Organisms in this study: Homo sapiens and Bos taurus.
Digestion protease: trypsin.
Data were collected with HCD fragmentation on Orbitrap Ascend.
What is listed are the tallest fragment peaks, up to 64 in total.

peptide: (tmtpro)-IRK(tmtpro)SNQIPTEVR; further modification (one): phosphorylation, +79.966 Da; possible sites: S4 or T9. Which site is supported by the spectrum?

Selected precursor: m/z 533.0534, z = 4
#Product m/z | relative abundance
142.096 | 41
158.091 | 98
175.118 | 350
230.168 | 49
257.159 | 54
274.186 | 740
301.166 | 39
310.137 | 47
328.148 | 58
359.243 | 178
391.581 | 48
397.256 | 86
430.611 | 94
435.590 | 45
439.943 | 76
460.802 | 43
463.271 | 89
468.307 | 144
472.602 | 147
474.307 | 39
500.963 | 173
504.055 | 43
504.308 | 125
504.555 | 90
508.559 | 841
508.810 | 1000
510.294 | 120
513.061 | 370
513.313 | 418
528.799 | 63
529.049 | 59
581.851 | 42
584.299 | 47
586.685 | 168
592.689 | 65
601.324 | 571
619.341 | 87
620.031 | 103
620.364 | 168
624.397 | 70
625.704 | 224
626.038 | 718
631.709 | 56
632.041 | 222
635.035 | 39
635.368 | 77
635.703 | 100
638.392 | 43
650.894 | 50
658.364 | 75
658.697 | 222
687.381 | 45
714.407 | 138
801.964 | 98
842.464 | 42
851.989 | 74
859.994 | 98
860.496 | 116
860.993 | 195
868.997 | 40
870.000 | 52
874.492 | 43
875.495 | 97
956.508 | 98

Ion(s) b_6 3+ at 472.602, y_5 at 601.324 and y_6 at 714.407: match for S4, no match for T9. The modification is placed on S4, which gives (tmtpro)-IRK(tmtpro)S(ph)NQIPTEVR.

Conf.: 0.99
Peak identities: y_1-NH3 (158.09) | y_1 (175.12) | y_2-NH3 (257.16) | y_2 (274.19) | y_5 2+ (301.17) | int PTE-H2O (310.14) | int PTE (328.15) | b_6 3+ (472.60) | precursor-H3PO4 4+ (508.56) | precursor-H3PO4 4+ isotope (508.81) | b_7 3+ (510.29) | precursor-NH3 4+ (528.80) | precursor-NH3 4+ isotope (529.05) | y_5-NH3 (584.30) | y_5 (601.32) | b_10 3+ (619.34) | b_5-H2O 2+ (635.37) | y_6 (714.41) | y_7 (842.46) | y_8 (956.51)